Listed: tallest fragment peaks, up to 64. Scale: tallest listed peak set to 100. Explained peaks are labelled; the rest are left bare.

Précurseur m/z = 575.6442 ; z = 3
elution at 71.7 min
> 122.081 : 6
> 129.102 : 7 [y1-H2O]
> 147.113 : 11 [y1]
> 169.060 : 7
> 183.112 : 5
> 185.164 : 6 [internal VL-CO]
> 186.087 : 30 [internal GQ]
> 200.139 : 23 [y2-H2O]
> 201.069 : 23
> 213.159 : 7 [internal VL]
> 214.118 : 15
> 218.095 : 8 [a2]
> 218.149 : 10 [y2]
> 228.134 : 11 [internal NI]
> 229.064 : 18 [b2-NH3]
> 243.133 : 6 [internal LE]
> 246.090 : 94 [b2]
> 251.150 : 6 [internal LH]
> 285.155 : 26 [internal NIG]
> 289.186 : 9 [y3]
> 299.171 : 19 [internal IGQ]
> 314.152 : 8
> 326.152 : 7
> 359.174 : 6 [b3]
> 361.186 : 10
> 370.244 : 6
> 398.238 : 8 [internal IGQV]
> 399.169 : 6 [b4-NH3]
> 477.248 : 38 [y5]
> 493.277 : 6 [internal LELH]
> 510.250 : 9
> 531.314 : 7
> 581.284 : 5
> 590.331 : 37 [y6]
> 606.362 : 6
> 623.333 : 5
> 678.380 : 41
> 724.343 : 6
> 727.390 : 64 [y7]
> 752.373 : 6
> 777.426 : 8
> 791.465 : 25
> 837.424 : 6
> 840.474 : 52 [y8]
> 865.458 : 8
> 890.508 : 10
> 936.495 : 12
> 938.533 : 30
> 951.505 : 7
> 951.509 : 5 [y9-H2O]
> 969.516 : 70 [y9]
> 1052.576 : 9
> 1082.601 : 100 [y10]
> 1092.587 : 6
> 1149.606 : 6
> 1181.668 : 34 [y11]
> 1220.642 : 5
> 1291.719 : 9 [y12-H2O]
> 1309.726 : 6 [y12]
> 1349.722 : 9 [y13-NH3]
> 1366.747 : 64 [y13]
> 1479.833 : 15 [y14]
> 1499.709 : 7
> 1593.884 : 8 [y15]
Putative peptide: MNIGQVLELHLGMAAK (99%)
Modified residues: none; Chemical formula: C75H129N21O21S2; Mass error: -0.3 ppm; Explained intensity: 73%; Source protein: DNA-directed RNA polymerase subunit beta (rpoB, Q932F8); Residues: 966-981; Observed mass: 1723.911 Da
Probably mixed in: VNFLFGDIVK [z=2] - b2 214.118, b3 361.186, y5 531.314, y6 678.380, y7 791.465, y8 938.533, y9 1052.576

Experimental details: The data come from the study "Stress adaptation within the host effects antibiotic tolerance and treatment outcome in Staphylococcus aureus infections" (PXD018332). The sample was sourced from Staphylococcus aureus. The study asks how host-mediated stress (acidic pH, neutrophils, murine abscesses) and antibiotic treatment promote antibiotic-tolerant persisters in Staphylococcus aureus. Proteomics of insoluble protein fractions was used to link protein aggregation with dormancy and regrowth. Conditions of this sample: extract: insoluble protein fraction, trypsin digest. The digesting enzyme was trypsin. What were the spectra measured on? Q Exactive.